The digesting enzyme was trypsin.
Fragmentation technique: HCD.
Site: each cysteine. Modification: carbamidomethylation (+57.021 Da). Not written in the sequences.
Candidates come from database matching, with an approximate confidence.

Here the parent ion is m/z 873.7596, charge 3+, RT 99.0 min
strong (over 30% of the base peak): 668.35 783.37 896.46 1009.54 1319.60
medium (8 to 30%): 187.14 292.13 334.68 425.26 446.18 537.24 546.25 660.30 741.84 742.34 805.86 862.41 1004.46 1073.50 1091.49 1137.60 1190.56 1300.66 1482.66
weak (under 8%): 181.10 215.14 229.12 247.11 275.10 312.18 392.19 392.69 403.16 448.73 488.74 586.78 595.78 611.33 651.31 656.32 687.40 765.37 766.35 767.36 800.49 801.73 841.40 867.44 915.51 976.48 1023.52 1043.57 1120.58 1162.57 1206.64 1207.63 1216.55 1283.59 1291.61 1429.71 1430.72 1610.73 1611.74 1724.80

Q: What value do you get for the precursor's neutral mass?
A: M = (m/z − 1.00728) × 3 = 2618.257 Da.

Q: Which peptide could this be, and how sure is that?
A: CERPLQGYSVEYQLLN[Deamidated]GGELHR
Probability correct: 0.99

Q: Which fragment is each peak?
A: internal VE at 229.12 | internal YQ at 292.13 | y2 at 312.18 | y6++ at 334.68 | y7++ at 392.19 | b6++ at 392.69 | y3 at 425.26 | b3 at 446.18 | y8++ at 448.73 | b9-H2O++ at 537.24 | b9++ at 546.25 | b10-H2O++ at 586.78 | b10++ at 595.78 | y5 at 611.33 | b11-H2O++ at 651.31 | b5 at 656.32 | b11++ at 660.30 | y6 at 668.35 | b12++ at 741.84 | b12++ 13C at 742.34 | y7-H2O at 765.37 | y7-NH3 at 766.35 | y7 at 783.37 | b13++ at 805.86 | b7 at 841.40 | b14++ at 862.41 | y8 at 896.46 | b8 at 1004.46 | y9 at 1009.54 | b9 at 1091.49 | y10-NH3 at 1120.58 | y10 at 1137.60 | a10 at 1162.57 | b10 at 1190.56 | a11 at 1291.61 | y11 at 1300.66 | b11 at 1319.60 | y12 at 1429.71 | y12 13C at 1430.72 | b12 at 1482.66 | b13 at 1610.73 | b13 13C at 1611.74
Likely also present: TLEQTGHVSSENKYQDILNEIAK (3+, m/z 873.11): b2 at 215.14 | y6 at 687.40 | y7 at 800.49 | y8 at 915.51 | y9 at 1043.57 | y10 at 1206.64 | b12 at 1283.59